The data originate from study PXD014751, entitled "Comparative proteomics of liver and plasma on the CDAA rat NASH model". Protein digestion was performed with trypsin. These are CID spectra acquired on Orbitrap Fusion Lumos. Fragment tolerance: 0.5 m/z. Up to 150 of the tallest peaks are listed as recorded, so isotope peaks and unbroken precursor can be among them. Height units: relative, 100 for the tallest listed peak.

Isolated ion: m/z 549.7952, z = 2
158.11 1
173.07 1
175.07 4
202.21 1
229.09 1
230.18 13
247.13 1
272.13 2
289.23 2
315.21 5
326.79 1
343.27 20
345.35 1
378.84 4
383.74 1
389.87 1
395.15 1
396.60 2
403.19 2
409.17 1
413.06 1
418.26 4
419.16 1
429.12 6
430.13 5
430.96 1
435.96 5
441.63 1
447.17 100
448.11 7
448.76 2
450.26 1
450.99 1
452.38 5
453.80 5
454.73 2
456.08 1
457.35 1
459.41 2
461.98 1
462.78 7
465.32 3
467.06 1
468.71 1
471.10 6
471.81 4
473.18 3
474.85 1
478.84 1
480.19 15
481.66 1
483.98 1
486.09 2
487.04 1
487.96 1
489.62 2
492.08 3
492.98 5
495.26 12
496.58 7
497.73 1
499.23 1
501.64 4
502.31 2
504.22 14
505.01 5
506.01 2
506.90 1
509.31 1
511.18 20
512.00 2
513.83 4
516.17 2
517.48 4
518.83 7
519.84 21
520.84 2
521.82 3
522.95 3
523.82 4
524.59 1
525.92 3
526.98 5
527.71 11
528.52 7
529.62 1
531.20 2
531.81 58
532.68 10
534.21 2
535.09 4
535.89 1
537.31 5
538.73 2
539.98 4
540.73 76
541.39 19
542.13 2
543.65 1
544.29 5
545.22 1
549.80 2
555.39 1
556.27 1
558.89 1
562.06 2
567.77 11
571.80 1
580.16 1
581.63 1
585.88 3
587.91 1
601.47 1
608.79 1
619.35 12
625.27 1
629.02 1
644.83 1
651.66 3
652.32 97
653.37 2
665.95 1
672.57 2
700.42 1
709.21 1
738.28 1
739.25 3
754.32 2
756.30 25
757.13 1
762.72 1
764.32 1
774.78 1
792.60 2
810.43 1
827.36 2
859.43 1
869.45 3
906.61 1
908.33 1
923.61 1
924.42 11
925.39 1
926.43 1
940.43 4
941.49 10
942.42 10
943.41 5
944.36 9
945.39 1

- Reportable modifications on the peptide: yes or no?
  Yes (a TMT 6/10/11-plex tag on the N-terminus).

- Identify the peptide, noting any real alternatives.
  1. [TMT6plex]-LHGDGTNR (99%)

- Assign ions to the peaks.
  447.17 is y4, 652.32 is b4, 540.73 is parent-H2O++, 756.30 is y7, 343.27 is b1, 480.19 is b2, 619.35 is y6, 924.42 is b7, 448.11 is y4 M+1, 429.12 is y4-H2O, 315.21 is a1, 452.38 is a2, 544.29 is y5-H2O, 537.31 is b3, 175.07 is y1, 739.25 is y7-NH3, 272.13 is y2-NH3, 289.23 is y2, 653.37 is b4 M+1, 757.13 is y7 M+1, 545.22 is y5-H2O M+1, 925.39 is b7 M+1

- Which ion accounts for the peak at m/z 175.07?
  That peak, m/z 175.07, is y1: the last residue (R), charge 1+.

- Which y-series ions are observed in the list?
  y1, y2, y4, y6 and y7.

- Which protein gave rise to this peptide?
  Carnitine O-palmitoyltransferase 2, mitochondrial (Cpt2, P18886), residues 343 to 350.